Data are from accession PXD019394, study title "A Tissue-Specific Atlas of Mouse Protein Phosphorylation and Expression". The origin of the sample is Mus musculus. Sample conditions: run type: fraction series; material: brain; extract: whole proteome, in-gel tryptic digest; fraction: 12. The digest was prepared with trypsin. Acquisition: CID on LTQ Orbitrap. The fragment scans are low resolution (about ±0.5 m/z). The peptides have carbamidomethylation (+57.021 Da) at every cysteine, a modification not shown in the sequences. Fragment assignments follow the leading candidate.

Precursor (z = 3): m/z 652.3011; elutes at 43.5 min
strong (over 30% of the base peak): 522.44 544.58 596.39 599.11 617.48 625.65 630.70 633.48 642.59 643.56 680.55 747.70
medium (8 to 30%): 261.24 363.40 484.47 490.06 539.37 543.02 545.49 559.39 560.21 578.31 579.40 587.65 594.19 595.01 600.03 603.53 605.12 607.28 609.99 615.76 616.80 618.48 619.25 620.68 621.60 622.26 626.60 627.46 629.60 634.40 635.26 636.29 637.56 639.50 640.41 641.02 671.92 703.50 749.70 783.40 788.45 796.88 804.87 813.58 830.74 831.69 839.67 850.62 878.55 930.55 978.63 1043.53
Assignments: 703.50 [y6] | 850.62 [y7] | 978.63 [y8] | 539.37 [y9^2] | 680.55 [y12^2] | 839.67 [y16^2] | 747.70 [b15^2] | 796.88 [b16^2] | 544.58 [b12-18^2] | 596.39 [y10^2 or b7]
Possible sequences:
- GGYGGGM(+15.99)PANVQM(+15.99)QLVDTK: 90%
Elemental formula: C81H131N23O29S2 | Share of listed intensity explained: 19% | Cleavages seen: 8 of 18 | From protein: CDC42 small effector protein 2 (Cdc42se2, Q8BGH7) | Taxon: Mus musculus